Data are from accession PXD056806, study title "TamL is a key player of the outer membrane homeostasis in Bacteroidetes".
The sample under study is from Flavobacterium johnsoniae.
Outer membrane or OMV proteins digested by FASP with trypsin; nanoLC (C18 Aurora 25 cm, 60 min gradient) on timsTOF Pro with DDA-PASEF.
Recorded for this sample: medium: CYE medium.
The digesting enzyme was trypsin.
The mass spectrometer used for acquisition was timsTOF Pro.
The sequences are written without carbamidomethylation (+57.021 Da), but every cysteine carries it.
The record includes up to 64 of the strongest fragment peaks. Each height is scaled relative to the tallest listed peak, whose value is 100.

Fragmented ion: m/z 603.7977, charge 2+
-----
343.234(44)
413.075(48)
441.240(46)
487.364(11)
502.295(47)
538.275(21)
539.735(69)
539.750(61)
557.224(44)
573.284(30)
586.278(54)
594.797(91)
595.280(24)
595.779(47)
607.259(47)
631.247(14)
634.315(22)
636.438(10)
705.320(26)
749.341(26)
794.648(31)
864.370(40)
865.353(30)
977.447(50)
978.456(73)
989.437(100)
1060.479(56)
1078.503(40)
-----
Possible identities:
1. KTIDDETGEAK, probability 0.99
Modified residues: none | Calculated monoisotopic mass: 1205.5776 Da | Error: +2.7 ppm | Bond coverage: 7 of 10 | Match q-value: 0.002 | Peptide ends: one end was not made by the enzyme | Order taken from the database: E6-E9
Peak annotations: [(634.315, "y6"), (749.341, "y7"), (864.370, "y8"), (977.447, "y9"), (1078.503, "y10"), (539.750, "y10++"), (343.234, "b3"), (573.284, "b5"), (989.437, "b9"), (1060.479, "b10"), (441.240, "b4-NH3"), (594.797, "p-H2O++"), (595.280, "p-NH3++")]